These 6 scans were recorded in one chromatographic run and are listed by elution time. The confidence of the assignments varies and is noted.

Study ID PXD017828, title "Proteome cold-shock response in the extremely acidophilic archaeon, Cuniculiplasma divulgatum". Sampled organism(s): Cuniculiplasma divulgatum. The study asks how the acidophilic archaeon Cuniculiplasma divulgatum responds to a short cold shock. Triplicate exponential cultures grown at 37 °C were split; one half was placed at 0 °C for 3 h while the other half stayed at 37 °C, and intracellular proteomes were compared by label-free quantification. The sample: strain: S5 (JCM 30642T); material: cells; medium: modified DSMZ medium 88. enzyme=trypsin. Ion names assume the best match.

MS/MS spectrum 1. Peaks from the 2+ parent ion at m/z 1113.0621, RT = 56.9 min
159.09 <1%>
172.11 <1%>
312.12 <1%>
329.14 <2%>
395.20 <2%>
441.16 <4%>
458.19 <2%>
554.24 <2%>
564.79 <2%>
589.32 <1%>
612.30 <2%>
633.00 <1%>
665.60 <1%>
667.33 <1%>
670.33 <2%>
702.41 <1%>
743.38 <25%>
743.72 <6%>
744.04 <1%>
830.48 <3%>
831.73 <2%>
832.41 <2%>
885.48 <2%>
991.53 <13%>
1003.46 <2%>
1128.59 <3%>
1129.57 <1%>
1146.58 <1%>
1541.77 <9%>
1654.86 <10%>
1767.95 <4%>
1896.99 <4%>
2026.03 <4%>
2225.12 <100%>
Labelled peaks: y3 395.20; y9 991.53; y10 1128.59; y10^2 564.79; y14 1541.77; y15 1654.86; y16 1767.95; y17 1896.99; y18 2026.03; b3 329.14; b4 458.19; b3-NH3 312.12; b4-NH3 441.16; b5-NH3 554.24; b6-NH3 667.33; a2 172.11; precursor 2225.12
Top candidate: QAEELLEQGVHPTVIAN[+0.9840]GYR - likely, 80%

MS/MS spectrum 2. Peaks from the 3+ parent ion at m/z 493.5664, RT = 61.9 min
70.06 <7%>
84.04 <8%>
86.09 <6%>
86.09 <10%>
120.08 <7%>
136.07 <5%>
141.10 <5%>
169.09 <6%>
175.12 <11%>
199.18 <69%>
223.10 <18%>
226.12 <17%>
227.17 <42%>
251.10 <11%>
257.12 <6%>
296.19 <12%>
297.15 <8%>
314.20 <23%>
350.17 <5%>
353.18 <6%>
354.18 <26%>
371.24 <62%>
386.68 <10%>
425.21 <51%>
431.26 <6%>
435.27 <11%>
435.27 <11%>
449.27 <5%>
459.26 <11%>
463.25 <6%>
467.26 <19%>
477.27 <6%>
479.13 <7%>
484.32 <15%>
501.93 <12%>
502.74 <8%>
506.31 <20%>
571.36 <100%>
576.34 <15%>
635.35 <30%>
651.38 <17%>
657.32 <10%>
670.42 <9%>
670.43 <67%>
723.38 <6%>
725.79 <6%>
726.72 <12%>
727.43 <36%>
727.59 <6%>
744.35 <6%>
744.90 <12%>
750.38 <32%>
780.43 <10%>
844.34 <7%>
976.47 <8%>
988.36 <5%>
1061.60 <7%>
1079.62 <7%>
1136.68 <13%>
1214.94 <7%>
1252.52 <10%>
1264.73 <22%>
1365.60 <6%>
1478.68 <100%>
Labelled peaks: y1 175.12; y3 435.27; y4 506.31; y5 635.35; y6 750.38; y10 1252.52; y11 1365.60; b2 227.17; b3 314.20; b4 477.27; b5 576.34; b7 844.34; b3-H2O 296.19; b4-H2O 459.26; a2 199.18; a4 449.27; precursor 1478.68; int SYV 350.17; int LSYV 463.25
Top candidate: LLSYVDDEAFIR, carrying a calcium ion in place of two protons (+37.947 Da) at an undetermined site - very likely, 90%

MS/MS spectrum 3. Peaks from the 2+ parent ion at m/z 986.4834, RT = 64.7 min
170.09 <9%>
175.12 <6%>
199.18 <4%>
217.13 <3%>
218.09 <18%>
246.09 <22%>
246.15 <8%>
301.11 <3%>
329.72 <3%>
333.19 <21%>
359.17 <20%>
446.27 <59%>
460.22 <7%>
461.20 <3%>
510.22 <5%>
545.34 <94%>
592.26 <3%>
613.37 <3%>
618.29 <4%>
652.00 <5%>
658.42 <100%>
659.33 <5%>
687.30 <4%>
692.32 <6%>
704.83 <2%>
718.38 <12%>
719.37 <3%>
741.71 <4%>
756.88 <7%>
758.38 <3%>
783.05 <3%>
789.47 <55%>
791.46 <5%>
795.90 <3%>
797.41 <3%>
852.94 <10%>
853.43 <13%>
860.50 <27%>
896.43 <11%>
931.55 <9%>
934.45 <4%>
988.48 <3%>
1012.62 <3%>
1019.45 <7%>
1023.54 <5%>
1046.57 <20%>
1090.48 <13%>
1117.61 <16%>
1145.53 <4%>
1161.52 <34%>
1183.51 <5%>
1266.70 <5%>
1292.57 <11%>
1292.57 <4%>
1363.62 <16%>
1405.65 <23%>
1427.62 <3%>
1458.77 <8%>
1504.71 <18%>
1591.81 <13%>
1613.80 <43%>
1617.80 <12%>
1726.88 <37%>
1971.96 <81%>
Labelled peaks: none
Top candidate: unassigned

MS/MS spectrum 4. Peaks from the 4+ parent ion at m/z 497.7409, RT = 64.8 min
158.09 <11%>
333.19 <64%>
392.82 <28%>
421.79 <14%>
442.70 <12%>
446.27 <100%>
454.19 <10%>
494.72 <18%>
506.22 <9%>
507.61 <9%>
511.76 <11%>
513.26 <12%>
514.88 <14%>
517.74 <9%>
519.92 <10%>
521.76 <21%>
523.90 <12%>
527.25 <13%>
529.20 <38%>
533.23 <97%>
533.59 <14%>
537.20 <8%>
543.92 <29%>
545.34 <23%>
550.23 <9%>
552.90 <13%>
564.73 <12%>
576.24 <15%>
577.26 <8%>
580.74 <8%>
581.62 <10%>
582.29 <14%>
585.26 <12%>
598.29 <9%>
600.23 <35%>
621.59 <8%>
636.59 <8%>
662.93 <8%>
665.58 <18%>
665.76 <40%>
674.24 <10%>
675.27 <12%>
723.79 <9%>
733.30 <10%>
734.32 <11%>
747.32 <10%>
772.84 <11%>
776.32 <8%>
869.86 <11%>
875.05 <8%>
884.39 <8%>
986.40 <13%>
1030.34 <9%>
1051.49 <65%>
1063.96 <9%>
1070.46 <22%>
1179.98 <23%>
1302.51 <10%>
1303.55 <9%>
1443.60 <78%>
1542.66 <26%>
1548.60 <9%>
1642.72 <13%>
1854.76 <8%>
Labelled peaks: y3 333.19; y4 446.27; y5 545.34; b14 1443.60; b15 1542.66; y1-NH3 158.09
Top candidate: NMITGTSQADAAMLVISAR + a calcium ion in place of two protons (+37.947 Da) (site open) - toss-up, 40%

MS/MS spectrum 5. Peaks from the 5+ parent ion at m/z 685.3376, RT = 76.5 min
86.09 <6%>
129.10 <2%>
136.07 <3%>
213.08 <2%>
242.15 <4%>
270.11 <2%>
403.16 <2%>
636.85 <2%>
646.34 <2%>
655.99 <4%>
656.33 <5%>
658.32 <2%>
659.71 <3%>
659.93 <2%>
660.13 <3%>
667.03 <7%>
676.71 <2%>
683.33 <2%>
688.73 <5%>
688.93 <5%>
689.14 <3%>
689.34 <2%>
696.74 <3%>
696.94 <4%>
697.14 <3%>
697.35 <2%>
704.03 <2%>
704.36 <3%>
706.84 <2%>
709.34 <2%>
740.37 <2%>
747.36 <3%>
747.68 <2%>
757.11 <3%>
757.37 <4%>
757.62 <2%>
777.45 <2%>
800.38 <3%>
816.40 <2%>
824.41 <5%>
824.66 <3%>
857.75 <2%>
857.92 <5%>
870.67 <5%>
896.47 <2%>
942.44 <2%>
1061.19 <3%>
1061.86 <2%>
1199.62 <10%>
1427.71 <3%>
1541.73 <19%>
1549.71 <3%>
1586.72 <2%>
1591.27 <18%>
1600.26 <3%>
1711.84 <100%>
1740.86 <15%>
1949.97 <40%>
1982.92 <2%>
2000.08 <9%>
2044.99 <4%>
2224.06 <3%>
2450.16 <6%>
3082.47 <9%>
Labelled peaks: y10 1199.62; y14^2 816.40; y27 3082.47; y27^2 1541.73; y28^2 1591.27; y28^3 1061.19; b3 242.15; b21 2224.06; y12-H2O^2 697.35; precursor^2 1711.84; Y immonium 136.07
Top candidate: GAIVGPDISQLNFIVTQYGPDPLEKPEETKE + a calcium ion in place of two protons (+37.947 Da) (site open) - long shot, 25%

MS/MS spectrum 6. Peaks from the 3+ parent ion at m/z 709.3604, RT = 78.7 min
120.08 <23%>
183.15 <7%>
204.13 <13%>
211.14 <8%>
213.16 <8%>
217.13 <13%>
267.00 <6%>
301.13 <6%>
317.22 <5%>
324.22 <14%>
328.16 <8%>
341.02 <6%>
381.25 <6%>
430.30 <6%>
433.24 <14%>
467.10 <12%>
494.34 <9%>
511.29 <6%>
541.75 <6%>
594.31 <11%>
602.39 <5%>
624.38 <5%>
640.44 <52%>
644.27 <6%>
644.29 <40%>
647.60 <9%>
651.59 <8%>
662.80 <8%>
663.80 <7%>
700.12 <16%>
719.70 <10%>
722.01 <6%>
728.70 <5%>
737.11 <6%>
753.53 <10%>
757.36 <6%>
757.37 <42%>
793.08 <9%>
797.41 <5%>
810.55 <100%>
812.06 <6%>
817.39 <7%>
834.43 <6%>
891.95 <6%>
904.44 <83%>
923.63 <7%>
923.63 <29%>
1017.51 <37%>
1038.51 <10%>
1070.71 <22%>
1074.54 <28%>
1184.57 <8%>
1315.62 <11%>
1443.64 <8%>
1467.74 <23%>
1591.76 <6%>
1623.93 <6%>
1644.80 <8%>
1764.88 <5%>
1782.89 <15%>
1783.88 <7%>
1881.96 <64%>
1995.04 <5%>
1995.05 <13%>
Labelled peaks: none
Top candidate: no reliable match